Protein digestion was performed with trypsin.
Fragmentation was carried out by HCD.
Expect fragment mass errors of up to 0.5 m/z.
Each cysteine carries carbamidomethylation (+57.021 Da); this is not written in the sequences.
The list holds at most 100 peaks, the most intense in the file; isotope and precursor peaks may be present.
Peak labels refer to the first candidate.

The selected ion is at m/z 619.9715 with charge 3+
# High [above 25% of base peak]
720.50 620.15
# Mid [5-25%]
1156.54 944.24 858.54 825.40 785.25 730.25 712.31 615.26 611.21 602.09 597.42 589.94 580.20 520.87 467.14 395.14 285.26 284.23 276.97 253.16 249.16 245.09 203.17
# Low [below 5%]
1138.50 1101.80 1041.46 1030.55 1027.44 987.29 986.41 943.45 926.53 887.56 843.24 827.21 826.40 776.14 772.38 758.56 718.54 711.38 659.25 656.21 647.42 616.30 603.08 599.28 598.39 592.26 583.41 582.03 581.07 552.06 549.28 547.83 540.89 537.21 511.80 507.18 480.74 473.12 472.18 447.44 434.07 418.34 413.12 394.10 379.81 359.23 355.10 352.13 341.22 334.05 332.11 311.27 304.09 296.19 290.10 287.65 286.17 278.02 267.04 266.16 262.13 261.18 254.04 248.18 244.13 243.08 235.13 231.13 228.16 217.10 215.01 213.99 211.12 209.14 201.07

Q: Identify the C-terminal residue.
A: It is lysine (K).

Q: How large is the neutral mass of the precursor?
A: Multiplying (m/z − 1.00728) by 3 gives a neutral mass of 1856.893 Da.

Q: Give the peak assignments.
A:
mz,ion
284.23,y2 +HK
413.12,y3 +E
730.25,y6 +DSD
843.24,y7 +L
537.21,y9++ +ET
720.50,y12++ +PIR
858.54,y14++ +FE
290.10,b3 +AAF
266.16,y2-H2O
395.14,y3-H2O
611.21,b6-H2O

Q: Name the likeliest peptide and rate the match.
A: AAFEPIRETLDSDEHK
Reliability: confident, 99%

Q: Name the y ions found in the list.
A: y2, y3, y6, y7, y9, y12 and y14.

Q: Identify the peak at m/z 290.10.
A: m/z 290.10 is due to b3, that is, the first 3 residues (AAF), charge 1+.

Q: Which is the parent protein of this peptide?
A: Replication restart protein PriA (priA, P94461), residues 274 to 289.